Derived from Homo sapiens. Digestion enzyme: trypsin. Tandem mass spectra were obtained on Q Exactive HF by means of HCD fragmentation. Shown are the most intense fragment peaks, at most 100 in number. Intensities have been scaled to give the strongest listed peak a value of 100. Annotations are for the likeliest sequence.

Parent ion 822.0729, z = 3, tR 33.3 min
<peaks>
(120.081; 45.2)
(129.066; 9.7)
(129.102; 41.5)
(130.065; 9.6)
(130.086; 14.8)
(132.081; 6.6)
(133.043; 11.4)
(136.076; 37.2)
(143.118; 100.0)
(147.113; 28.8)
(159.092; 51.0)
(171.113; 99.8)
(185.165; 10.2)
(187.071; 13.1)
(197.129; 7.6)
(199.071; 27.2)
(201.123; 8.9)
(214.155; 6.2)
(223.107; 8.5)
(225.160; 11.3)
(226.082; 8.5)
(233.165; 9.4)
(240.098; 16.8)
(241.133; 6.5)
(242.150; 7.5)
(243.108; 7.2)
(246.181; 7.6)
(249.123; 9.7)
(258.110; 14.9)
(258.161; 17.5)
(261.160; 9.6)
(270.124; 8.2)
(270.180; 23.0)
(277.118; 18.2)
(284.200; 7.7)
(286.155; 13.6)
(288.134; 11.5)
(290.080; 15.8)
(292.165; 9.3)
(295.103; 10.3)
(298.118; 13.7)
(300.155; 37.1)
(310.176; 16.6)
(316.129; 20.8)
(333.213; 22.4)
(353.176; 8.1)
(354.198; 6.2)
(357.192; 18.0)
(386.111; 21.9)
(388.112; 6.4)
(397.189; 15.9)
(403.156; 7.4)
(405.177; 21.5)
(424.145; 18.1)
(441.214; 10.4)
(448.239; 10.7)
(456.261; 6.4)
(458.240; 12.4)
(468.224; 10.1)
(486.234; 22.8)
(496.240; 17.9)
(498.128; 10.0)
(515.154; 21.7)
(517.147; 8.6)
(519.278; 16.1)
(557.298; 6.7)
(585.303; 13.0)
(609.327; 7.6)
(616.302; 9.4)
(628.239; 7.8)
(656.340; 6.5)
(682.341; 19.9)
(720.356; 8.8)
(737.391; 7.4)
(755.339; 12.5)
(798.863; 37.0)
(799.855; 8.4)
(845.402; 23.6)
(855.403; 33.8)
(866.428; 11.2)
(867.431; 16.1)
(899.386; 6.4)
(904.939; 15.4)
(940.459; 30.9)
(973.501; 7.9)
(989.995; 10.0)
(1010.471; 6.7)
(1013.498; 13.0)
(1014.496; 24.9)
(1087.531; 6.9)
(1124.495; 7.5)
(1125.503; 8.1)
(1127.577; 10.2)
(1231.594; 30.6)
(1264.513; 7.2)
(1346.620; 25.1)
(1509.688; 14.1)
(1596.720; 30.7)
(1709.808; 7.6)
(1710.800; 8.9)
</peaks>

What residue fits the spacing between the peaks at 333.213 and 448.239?
Difference 115.026, in line with aspartate (D) (residue mass 115.027).

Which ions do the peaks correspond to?
147.113 -> y1+, 246.181 -> y2+, 333.213 -> y3+, 448.239 -> y4+, 519.278 -> y5+, 682.341 -> y6+, 845.402 -> y7+, 973.501 -> y8+, 1087.531 -> y9+, 1231.594 -> y11+, 616.302 -> y11++, 1346.620 -> y12+, 1509.688 -> y13+, 755.339 -> y13++, 1596.720 -> y14+, 798.863 -> y14++, 1709.808 -> y15+, 855.403 -> y15++, 904.939 -> y16++, 940.459 -> y17++, 989.995 -> y18++, 171.113 -> b2+, 300.155 -> b3+, 486.234 -> b4+, 585.303 -> b5+, 656.340 -> b6+, 129.102 -> y1-H2O+, 130.086 -> y1-NH3+, 468.224 -> b4-H2O+, 737.391 -> b7-H2O+, 143.118 -> a2+, 458.240 -> a4+, 187.071 -> int. AD, 201.123 -> int. IS, 258.161 -> int. WV-CO, 270.180 -> int. VAV, 286.155 -> int. WV, 288.134 -> int. EW-CO, 292.165 -> int. KY, 298.118 -> int. EW-H2O, 316.129 -> int. EW, 357.192 -> int. WVA, 456.261 -> int. WVAV, 136.076 -> imm. Y, 159.092 -> imm. W, 1710.800 -> y15+ M+1

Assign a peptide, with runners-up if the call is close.
GLEWVAVISYDGSNKYYADSVK (prob. 99%)

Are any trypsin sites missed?
Cleavage did not occur after K15; the total is 1.